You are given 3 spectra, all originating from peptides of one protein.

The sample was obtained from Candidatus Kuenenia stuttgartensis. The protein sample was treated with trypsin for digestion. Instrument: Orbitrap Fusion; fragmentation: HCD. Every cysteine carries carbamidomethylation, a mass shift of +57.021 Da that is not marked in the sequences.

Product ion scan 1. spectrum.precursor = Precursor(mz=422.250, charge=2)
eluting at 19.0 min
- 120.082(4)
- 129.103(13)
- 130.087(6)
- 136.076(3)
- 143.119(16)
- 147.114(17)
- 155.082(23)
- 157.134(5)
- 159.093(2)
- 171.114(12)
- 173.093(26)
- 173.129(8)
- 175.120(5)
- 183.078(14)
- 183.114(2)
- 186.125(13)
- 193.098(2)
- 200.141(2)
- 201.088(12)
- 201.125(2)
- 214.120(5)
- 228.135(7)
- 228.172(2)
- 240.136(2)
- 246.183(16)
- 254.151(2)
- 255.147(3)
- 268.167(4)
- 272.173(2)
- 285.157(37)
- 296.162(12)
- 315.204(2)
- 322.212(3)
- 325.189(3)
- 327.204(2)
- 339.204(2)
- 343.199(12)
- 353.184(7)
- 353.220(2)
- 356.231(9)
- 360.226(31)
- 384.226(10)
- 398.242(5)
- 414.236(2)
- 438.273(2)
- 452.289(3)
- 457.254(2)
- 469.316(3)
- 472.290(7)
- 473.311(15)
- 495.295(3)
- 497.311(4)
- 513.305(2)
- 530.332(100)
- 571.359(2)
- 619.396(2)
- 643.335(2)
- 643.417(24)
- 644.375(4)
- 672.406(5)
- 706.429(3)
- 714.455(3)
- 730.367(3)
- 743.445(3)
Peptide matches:
#1 EALGINVK: 0.99
Annotated peaks: 129.103 is y1-H2O, 130.087 is y1-NH3, 147.114 is y1, 173.093 is a2, 183.078 is b2-H2O, 186.125 is int. NV-CO, 200.141 is int. IN-CO, 201.088 is b2, 214.120 is int. NV, 228.135 is int. IN, 228.172 is y2-H2O, 246.183 is y2, 285.157 is int. GIN, 296.162 is b3-H2O, 322.212 is y6^2, 327.204 is int. INV, 343.199 is y3-NH3, 353.184 is b4-H2O, 360.226 is y3, 384.226 is int. GINV, 398.242 is int. LGIN, 473.311 is y4, 513.305 is y5-NH3, 530.332 is y5, 643.417 is y6, 714.455 is y7
Likely interfering peptide: VATVSLPR (2+), giving 171.114 is b2, 175.120 is y1, 272.173 is y2, 472.290 is y4, 571.359 is y5, 672.406 is y6, 743.445 is y7

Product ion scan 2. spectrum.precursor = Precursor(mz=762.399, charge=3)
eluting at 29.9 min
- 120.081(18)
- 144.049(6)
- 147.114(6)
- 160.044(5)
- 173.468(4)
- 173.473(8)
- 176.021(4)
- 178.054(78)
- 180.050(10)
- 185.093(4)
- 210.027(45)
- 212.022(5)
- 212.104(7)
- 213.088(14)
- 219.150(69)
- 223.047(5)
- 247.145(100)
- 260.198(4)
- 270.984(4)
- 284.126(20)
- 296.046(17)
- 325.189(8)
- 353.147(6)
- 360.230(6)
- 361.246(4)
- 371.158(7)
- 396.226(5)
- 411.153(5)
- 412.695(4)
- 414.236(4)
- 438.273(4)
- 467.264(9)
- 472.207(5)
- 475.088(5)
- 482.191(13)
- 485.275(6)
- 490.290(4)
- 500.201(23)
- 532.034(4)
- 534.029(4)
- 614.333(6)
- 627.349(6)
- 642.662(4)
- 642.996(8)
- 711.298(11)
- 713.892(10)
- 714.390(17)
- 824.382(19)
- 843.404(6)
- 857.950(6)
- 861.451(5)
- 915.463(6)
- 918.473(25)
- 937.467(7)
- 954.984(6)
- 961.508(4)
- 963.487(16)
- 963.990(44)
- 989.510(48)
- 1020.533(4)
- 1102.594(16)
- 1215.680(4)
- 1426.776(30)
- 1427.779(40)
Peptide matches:
#1 VFIPDASEPNLIAGFSHETIK: 0.99
Annotated peaks: 120.081 is imm F, 147.114 is y1, 185.093 is int. PD-CO, 212.104 is int. PN, 213.088 is int. PD, 219.150 is a2, 247.145 is b2, 260.198 is y2, 284.126 is int. PDA, 325.189 is int. PNL, 360.230 is b3, 361.246 is y3, 371.158 is int. PDAS, 438.273 is int. PNLI, 490.290 is y4, 500.201 is int. PDASE, 627.349 is y5, 642.662 is y18^3, 642.996 is y18^3 isotope, 713.892 is y13^2, 714.390 is y13^2 isotope, 861.451 is y7, 918.473 is y8, 954.984 is y18-NH3^2, 963.487 is y18^2, 989.510 is y9, 1102.594 is y10, 1215.680 is y11, 1426.776 is y13, 1427.779 is y13 isotope

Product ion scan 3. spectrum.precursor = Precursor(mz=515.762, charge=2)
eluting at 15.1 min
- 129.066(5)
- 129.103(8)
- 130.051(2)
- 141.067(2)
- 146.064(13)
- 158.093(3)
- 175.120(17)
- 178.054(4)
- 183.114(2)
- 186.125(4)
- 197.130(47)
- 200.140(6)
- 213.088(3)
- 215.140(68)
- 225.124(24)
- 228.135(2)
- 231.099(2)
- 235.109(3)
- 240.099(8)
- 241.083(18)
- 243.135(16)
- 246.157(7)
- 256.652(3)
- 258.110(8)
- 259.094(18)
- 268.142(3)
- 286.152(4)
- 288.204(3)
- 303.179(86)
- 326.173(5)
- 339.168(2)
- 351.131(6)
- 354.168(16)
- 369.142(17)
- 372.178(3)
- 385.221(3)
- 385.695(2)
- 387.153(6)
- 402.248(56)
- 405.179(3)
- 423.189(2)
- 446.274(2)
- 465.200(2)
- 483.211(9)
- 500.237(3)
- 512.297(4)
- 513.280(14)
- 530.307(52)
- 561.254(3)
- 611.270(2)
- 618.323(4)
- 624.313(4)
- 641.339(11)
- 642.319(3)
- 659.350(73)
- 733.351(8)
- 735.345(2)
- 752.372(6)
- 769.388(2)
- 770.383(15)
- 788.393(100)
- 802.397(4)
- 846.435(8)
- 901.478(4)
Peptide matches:
#1 ELEEQVGAR: 0.99
Annotated peaks: 129.066 is int. GA, 158.093 is y1-NH3, 175.120 is y1, 200.140 is int. QV-CO, 215.140 is a2, 225.124 is b2-H2O, 228.135 is int. QV, 231.099 is int. EE-CO, 240.099 is int. EQ-H2O, 241.083 is int. EE-H2O, 243.135 is b2, 246.157 is y2, 258.110 is int. EQ, 259.094 is int. EE, 286.152 is y3-NH3, 303.179 is y3, 354.168 is b3-H2O, 369.142 is int. EEQ-H2O, 372.178 is b3, 385.221 is y4-NH3, 385.695 is y7-H2O^2, 387.153 is int. EEQ, 402.248 is y4, 483.211 is b4-H2O, 500.237 is int. LEEQ, 513.280 is y5-NH3, 530.307 is y5, 611.270 is b5-H2O, 641.339 is y6-H2O, 642.319 is y6-NH3, 659.350 is y6, 770.383 is y7-H2O, 788.393 is y7, 901.478 is y8

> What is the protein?
Carbon monoxide dehydrogenase (acsA, Q1PYY8, Kuenenia stuttgartiensis).

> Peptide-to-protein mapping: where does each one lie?
VFIPDASEPNLIAGFSHETIK (392-412), ELEEQVGAR (591-599), EALGINVK (622-629).

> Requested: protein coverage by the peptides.
38 out of 653 residues (6%).